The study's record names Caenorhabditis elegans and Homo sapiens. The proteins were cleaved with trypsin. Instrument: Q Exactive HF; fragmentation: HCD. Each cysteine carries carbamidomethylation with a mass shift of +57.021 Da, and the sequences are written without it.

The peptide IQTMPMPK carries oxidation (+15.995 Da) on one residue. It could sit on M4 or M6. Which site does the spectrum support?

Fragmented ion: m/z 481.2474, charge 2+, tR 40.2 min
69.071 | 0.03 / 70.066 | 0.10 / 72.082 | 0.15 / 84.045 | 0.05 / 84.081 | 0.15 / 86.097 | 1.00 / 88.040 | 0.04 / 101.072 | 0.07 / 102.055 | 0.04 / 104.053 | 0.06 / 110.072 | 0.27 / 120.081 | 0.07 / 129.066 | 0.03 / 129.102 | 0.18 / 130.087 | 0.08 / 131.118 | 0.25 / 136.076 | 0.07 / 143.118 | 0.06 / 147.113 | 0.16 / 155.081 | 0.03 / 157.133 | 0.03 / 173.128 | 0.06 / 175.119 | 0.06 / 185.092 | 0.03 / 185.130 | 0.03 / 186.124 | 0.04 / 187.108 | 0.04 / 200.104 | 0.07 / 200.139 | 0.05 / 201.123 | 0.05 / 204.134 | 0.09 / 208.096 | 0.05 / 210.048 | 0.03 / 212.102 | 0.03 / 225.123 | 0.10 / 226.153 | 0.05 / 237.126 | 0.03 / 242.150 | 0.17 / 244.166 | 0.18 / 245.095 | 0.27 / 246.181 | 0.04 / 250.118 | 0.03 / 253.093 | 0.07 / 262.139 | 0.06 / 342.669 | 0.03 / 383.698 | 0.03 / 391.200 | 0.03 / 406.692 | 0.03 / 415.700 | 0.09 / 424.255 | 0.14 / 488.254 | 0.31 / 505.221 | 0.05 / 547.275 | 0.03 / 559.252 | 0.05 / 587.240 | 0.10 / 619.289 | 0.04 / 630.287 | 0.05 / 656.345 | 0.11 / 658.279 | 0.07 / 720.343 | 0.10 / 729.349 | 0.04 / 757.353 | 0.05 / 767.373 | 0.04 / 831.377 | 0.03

Checked against y(3) at 391.200 and y(4) at 488.254: M6 fits, no fit for M4. The modification sits at M6, so the peptide is IQTMPM[+15.9949]PK.

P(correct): 0.95
Marked peaks: y(1) at 147.113, y(2) at 244.166, y(3) at 391.200, y(4) at 488.254, y(5) at 619.289, y(6) at 720.343, b(2) at 242.150, y(1)-H2O at 129.102, y(1)-NH3 at 130.087, y(2)-H2O at 226.153, y(4)-CH4SO at 424.255, y(6)-CH4SO at 656.345, y(7)-NH3 at 831.377, y(7)-H2O^2+ at 415.700, b(2)-NH3 at 225.123, internal-PM[+15.9949] at 245.095, imm(P) at 70.066, imm(Q-NH3) at 84.045, imm(K-NH3) at 84.081, imm(L/I) at 86.097, imm(Q) at 101.072, imm(M) at 104.053